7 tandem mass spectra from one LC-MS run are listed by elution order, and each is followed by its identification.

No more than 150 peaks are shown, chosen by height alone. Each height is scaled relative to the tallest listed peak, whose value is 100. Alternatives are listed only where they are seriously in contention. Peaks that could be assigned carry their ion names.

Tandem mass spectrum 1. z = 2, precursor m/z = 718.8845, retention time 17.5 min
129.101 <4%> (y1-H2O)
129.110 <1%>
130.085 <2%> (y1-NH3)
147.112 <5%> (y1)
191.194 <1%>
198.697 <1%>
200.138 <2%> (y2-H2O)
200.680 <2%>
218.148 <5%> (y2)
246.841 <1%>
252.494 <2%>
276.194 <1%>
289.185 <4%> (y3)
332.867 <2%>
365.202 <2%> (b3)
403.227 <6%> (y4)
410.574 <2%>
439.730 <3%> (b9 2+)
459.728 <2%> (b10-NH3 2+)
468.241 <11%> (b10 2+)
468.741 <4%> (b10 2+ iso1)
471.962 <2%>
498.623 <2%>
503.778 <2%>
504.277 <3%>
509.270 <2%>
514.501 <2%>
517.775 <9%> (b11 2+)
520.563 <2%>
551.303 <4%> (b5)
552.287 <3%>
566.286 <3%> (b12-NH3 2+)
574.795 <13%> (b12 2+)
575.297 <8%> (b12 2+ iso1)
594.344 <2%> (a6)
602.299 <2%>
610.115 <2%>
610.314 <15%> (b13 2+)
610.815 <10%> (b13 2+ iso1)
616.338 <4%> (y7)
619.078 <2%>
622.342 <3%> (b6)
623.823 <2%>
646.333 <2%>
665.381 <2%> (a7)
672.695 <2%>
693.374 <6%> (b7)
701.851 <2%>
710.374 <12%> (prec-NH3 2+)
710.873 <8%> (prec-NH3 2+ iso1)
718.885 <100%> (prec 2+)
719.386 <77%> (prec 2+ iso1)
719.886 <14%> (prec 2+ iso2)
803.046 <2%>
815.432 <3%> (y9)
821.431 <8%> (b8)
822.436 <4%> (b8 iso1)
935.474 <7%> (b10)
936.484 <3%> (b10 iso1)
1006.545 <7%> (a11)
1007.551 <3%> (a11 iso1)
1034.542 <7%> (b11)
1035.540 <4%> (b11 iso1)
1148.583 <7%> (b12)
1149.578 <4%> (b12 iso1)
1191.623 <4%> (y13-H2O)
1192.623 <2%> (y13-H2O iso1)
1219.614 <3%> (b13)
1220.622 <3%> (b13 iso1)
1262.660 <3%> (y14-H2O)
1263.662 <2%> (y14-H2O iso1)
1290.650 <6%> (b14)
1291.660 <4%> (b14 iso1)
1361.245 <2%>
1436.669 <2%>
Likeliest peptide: RAHSVAAQGGVNAAK
Est. probability: 99%
Modifications: none
Elemental formula: C59H101N23O19
Error: -6.9 ppm
From protein: succinate dehydrogenase (Fjoh_3325, A5FEM1)
Observed mass: 1435.754 Da
Order taken from the database: R1-H3, S4-V5

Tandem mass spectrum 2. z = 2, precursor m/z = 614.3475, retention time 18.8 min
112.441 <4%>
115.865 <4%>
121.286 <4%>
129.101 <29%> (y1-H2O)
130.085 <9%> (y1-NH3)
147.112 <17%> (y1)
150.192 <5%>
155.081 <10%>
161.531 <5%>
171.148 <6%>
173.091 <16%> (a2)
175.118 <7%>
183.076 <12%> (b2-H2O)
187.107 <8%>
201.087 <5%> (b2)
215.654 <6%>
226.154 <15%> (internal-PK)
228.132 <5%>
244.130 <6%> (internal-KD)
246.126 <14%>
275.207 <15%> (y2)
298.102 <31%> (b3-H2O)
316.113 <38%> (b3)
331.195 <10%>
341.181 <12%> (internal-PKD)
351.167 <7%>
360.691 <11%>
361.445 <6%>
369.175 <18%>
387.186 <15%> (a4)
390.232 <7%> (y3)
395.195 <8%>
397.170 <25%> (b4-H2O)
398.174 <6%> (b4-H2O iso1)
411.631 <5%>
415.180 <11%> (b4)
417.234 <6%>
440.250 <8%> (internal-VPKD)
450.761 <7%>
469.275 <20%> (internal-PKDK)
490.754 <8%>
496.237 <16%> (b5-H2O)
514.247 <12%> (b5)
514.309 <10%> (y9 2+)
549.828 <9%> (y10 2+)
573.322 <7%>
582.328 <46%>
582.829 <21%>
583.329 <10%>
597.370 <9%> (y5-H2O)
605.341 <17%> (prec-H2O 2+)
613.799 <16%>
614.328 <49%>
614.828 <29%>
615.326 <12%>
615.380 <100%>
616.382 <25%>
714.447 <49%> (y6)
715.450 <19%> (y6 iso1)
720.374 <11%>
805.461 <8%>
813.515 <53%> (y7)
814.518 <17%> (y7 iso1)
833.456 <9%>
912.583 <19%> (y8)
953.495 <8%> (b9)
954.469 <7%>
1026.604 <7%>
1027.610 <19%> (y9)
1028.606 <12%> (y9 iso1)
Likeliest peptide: EADVVVPKDKK
Est. probability: 99%
Modifications: none
Elemental formula: C54H94N14O18
Error: -5.4 ppm
From protein: Delta-aminolevulinic acid dehydratase (Fjoh_0957, A5FLC6)
Observed mass: 1226.680 Da
Order taken from the database: V6-K8

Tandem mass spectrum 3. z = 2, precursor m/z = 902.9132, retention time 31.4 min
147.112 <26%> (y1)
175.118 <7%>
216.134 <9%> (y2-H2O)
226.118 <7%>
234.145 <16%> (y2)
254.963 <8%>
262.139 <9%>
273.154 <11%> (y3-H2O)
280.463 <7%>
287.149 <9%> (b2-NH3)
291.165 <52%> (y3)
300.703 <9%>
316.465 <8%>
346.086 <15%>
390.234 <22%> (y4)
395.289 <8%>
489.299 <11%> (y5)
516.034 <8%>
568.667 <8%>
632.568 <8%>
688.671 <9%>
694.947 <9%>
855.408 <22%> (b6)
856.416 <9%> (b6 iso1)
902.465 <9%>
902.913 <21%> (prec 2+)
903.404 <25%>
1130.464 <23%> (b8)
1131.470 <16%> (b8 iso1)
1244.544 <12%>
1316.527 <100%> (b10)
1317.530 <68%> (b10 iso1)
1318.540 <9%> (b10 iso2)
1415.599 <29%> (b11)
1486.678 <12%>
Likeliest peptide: FREFFQC[Carbamidomethyl]DADVVGSK
Est. probability: 99%
Modifications: carbamidomethylation on C7
Elemental formula: C80H117N21O25S
Error: -7.3 ppm
From protein: Histidine--tRNA ligase (hisS, A5F9R5)
Observed mass: 1803.812 Da
Order taken from the database: F1-Q6, C7-D8, A9-D10

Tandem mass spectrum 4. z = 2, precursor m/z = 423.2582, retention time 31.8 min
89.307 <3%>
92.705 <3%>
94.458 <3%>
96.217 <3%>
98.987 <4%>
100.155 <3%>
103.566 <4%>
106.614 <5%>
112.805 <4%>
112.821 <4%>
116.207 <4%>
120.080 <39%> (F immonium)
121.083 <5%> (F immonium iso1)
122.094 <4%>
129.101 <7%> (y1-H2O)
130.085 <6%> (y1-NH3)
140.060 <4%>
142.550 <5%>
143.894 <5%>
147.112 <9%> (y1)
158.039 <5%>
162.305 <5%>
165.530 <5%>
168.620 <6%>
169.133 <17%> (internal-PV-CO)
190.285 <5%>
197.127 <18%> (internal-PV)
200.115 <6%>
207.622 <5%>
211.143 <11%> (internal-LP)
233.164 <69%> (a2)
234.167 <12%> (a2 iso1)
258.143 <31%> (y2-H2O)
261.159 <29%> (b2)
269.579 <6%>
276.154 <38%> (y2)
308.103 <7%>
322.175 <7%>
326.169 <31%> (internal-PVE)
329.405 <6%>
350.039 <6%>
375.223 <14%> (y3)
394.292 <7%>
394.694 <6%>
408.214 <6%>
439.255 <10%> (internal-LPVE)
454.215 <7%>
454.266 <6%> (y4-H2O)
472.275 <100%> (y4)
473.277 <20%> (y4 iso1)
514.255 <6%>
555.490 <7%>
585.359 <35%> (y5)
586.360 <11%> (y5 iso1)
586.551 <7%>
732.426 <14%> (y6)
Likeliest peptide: IFLPVEK
Est. probability: 99%
Modifications: none
Elemental formula: C42H68N8O10
Error: -4.7 ppm
From protein: Cl-channel, voltage-gated family protein (Fjoh_4402, A5FBK4)
Observed mass: 844.502 Da
Order taken from the database: none

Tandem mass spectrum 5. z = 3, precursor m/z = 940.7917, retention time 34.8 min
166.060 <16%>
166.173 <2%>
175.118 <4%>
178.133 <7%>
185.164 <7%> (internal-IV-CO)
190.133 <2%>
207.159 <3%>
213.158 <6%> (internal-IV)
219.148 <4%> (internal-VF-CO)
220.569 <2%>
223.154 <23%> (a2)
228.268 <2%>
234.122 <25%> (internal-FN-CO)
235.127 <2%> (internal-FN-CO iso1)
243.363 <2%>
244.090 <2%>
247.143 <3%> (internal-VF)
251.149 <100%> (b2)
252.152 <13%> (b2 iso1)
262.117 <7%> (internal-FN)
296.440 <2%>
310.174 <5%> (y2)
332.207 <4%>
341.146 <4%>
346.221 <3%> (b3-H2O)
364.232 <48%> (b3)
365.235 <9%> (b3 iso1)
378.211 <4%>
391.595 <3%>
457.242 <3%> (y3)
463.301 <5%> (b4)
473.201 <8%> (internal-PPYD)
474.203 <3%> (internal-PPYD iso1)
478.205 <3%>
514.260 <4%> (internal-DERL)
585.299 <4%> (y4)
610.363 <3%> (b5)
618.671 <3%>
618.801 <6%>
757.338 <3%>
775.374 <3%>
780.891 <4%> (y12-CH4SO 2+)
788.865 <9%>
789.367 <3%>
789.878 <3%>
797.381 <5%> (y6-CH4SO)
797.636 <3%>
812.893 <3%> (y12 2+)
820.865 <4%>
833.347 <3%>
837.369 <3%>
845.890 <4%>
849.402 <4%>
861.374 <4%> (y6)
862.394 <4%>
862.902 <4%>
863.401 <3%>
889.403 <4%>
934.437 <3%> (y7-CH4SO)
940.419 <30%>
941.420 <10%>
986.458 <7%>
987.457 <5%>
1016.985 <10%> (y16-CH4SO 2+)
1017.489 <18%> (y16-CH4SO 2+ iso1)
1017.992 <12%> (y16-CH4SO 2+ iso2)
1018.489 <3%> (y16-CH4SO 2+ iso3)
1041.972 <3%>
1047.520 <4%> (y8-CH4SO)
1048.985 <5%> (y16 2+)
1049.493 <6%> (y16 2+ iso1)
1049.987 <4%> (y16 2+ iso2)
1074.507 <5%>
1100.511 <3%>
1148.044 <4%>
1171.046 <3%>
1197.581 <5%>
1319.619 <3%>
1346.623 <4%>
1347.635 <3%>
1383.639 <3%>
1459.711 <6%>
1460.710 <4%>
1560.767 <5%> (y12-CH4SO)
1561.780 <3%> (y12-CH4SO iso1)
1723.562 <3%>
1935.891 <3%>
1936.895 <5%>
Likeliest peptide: LHIVFNPPYDERLDIHM[Oxidation]EQFYK
Est. probability: 90%
Modifications: oxidation on M17
Elemental formula: C131H190N32O36S
Error: -7.4 ppm
From protein: RNA methylase (Fjoh_2495, A5FH00)
Observed mass: 2819.353 Da
Order taken from the database: L1-H2, P7-D10, E11-H16, M17-E18, Y21-K22

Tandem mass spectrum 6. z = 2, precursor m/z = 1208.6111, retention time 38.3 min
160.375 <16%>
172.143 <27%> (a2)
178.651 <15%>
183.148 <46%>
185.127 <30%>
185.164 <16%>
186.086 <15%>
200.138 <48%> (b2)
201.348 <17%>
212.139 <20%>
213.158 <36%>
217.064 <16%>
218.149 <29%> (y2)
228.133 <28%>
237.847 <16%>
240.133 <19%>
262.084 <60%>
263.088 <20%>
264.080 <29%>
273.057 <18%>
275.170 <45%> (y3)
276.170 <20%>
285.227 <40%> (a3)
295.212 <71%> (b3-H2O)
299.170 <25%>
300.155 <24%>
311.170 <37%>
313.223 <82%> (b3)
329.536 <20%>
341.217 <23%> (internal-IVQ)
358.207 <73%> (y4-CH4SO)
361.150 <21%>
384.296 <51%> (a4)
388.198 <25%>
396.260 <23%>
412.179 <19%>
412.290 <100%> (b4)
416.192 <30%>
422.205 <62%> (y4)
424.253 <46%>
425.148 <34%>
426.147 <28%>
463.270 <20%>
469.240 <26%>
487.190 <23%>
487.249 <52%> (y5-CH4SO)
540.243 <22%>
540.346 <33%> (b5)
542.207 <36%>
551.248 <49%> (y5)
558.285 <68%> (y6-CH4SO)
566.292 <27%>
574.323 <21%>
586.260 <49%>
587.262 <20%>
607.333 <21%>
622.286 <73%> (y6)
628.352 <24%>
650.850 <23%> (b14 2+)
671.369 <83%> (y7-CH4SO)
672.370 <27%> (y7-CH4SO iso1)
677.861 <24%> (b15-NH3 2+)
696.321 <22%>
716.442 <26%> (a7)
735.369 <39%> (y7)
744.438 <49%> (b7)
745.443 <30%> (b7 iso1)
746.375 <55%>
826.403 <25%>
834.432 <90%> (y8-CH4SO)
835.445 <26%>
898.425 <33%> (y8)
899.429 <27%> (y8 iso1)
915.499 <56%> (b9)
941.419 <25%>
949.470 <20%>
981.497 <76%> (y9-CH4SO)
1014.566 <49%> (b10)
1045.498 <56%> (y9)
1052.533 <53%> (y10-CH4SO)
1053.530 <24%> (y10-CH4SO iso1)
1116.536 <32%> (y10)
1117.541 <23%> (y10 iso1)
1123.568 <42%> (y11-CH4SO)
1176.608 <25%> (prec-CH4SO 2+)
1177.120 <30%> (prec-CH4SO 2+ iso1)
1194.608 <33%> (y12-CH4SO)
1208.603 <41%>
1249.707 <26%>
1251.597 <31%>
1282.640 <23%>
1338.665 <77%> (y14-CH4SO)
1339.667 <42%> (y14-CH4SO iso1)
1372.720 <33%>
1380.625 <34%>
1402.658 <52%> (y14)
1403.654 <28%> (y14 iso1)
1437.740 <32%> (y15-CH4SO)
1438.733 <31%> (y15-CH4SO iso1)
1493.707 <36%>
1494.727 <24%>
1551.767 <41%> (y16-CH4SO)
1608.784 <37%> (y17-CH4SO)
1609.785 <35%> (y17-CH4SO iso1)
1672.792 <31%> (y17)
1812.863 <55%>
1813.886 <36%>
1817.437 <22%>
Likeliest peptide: KAIVQGFGNVGSAAAFYLAEM[Oxidation]GAK
Est. probability: 99%
Modifications: oxidation on M21
Elemental formula: C109H170N28O32S
Error: -7.5 ppm
From protein: Glu/Leu/Phe/Val dehydrogenase, C terminal (Fjoh_0457, A5FMS4)
Observed mass: 2415.208 Da
Order taken from the database: K1-A2, G6-F7, G8-N9, G11-A14, A23-K24
Probable second peptide in the scan: NTLVNGGGVILEGVYADGTPNTTR, 2+, precursor 1209.61. Ions: 746.38 [y7], 1251.60 [y12], 1380.63 [y13], 1493.71 [y14]

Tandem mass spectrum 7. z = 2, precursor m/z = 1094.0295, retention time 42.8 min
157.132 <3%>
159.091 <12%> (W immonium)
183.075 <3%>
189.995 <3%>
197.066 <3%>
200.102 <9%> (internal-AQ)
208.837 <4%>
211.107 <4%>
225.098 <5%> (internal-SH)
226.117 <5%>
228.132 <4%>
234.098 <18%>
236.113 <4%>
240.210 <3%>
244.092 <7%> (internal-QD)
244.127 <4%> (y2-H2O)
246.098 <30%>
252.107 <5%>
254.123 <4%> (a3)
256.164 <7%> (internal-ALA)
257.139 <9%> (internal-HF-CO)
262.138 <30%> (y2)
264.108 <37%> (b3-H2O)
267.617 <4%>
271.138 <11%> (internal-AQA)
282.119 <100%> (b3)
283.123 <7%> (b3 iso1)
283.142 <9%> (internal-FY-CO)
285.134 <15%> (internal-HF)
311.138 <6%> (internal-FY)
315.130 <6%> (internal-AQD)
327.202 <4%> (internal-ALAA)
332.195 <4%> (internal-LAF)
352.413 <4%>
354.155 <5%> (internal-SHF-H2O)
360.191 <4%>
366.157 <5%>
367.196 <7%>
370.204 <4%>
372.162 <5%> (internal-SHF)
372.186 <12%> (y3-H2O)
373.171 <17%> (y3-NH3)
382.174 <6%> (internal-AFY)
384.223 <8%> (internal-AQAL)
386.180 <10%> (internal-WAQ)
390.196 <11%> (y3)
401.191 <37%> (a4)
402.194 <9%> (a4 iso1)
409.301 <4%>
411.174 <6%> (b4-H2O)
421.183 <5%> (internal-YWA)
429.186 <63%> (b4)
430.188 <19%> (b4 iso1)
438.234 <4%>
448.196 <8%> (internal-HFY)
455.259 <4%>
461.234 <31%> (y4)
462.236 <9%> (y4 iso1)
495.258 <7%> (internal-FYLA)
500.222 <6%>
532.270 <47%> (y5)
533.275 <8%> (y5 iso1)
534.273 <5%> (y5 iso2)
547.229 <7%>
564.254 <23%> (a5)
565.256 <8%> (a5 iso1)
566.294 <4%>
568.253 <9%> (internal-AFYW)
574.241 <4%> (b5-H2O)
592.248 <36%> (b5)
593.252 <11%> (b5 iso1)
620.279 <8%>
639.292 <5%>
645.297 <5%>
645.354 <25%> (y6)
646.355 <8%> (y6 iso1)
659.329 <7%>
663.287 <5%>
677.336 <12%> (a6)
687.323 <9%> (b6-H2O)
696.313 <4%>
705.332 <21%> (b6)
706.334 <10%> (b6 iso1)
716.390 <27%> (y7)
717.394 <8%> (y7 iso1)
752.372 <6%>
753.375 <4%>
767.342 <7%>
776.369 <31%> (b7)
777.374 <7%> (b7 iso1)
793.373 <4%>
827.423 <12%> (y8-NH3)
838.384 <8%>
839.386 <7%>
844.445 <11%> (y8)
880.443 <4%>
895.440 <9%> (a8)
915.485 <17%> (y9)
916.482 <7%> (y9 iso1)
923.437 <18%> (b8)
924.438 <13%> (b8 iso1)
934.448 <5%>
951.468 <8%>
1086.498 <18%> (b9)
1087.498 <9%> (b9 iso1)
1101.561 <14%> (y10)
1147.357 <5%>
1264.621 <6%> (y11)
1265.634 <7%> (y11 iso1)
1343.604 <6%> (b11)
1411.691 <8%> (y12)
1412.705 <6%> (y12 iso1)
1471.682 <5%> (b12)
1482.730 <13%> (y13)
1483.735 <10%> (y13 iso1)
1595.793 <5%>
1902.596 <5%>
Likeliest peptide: GSHFYLAFYWAQALAAQDK
Est. probability: 99%
Modifications: none
Elemental formula: C105H143N25O27
Error: -6.4 ppm
From protein: Isocitrate dehydrogenase [NADP] (Fjoh_2181, A5FHV4)
Observed mass: 2186.044 Da
Order taken from the database: G1-H3, D18-K19

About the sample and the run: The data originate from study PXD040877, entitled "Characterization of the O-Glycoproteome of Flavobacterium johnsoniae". The sample was obtained from Flavobacterium johnsoniae UW101. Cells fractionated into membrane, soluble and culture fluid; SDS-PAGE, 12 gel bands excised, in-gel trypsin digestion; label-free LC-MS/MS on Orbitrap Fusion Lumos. Sample details: strain: UW101; material: soluble fraction; extract: SDS-PAGE gel bands, trypsin digest. The peptides come from proteins digested with trypsin. MS instrument: Orbitrap Fusion Lumos.